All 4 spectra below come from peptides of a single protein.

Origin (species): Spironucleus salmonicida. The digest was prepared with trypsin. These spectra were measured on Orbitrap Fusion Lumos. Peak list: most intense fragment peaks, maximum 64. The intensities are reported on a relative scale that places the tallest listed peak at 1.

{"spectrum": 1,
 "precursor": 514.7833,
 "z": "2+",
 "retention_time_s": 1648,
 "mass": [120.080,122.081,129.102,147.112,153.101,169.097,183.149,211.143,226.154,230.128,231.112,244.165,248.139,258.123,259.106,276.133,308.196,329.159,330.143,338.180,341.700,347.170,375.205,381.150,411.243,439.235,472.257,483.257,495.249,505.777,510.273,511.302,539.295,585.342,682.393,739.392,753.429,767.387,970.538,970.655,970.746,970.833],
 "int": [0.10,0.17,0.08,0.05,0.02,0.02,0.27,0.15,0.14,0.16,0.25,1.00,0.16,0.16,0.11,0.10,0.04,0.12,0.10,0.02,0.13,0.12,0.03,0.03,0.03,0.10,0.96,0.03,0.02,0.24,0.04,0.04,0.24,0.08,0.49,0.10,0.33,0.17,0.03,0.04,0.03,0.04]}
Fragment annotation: 120.080 = immonium F; 129.102 = y1-H2O; 147.112 = y1; 169.097 = int(AP); 183.149 = int(PI-CO); 211.143 = int(PI); 226.154 = y2-H2O; 244.165 = y2; 248.139 = a2; 258.123 = b2-H2O; 259.106 = b2-NH3; 276.133 = b2; 308.196 = int(PIP); 329.159 = b3-H2O; 330.143 = b3-NH3; 341.700 = y6^2; 347.170 = b3; 375.205 = y3; 439.235 = int(PIPM); 472.257 = y4; 505.777 = p-H2O^2; 539.295 = b5-H2O; 585.342 = y5; 682.393 = y6; 753.429 = y7; 767.387 = b7-H2O
Matches:
* QFAPIPMPK, 0.99

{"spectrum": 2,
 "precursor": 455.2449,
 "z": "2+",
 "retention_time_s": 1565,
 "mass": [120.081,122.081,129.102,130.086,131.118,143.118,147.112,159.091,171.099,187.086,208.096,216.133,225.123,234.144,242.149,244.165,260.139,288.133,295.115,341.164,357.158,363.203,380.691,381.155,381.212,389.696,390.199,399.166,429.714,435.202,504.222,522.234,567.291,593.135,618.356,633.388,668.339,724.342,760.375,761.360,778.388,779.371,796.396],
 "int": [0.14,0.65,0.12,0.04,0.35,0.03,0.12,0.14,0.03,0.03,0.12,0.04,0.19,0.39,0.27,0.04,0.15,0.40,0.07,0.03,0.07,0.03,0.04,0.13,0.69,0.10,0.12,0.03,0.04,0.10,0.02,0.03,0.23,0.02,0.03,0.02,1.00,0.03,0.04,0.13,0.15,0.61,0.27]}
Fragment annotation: 120.081 = immonium F; 129.102 = y1-H2O; 130.086 = y1-NH3; 147.112 = y1; 159.091 = immonium W; 216.133 = y2-H2O; 225.123 = b2-NH3; 234.144 = y2; 242.149 = b2; 260.139 = int(TW-CO); 288.133 = int(TW); 363.203 = y3-H2O; 381.212 = y3; 389.696 = y6-H2O^2; 435.202 = int(TWF); 522.234 = int(TWFS); 567.291 = y4; 668.339 = y5; 778.388 = y6-H2O; 779.371 = y6-NH3; 796.396 = y6
Matches:
* LQTWFSK, 0.99

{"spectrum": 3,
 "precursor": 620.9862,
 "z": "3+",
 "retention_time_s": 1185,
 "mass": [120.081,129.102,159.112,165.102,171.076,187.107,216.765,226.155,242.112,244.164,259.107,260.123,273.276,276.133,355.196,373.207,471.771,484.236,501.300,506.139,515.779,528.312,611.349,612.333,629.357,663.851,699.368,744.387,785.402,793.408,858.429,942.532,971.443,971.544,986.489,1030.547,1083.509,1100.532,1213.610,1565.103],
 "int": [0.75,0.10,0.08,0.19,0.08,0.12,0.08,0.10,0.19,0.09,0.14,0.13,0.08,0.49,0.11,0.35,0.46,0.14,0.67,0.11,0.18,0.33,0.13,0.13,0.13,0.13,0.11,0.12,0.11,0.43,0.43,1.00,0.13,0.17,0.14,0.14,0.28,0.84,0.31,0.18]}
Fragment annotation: 120.081 = immonium F; 129.102 = y1-H2O; 226.155 = int(PK); 242.112 = int(STA-H2O); 259.107 = b2-NH3; 260.123 = int(STA); 276.133 = b2; 355.196 = int(PKE); 373.207 = int(STAL); 501.300 = y4; 611.349 = y5-H2O; 612.333 = y5-NH3; 629.357 = y5; 663.851 = y11^2; 699.368 = y12^2; 744.387 = y6; 858.429 = y7; 986.489 = y8; 1083.509 = y9-NH3; 1100.532 = y9; 1213.610 = y10
Matches:
* FQSTALINQNDQPKEK, 0.95

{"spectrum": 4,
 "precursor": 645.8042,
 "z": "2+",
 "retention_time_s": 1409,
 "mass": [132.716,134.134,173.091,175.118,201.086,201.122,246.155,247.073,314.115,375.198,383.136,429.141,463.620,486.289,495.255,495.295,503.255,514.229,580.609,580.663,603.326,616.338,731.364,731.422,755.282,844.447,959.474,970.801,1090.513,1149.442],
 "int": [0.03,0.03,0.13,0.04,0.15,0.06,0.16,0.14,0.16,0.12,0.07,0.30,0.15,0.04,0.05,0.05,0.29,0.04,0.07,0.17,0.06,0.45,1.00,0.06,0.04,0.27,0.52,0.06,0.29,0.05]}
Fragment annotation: 173.091 = a2; 175.118 = y1; 201.086 = b2; 246.155 = y2; 247.073 = int(MD); 314.115 = b3-H2O; 375.198 = y3; 429.141 = b4-H2O; 503.255 = y4; 616.338 = y5; 731.364 = y6; 844.447 = y7; 959.474 = y8; 1090.513 = y9
Matches:
* EAMDIDIQEAR, 0.99

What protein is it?
Kelch repeat-containing protein (SS50377_14569, V6LLP4).

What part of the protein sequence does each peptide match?
LQTWFSK (83-89), FQSTALINQNDQPKEK (116-131), QFAPIPMPK (257-265), EAMDIDIQEAR (532-542).

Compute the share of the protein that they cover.
43 of 795 residues (5%).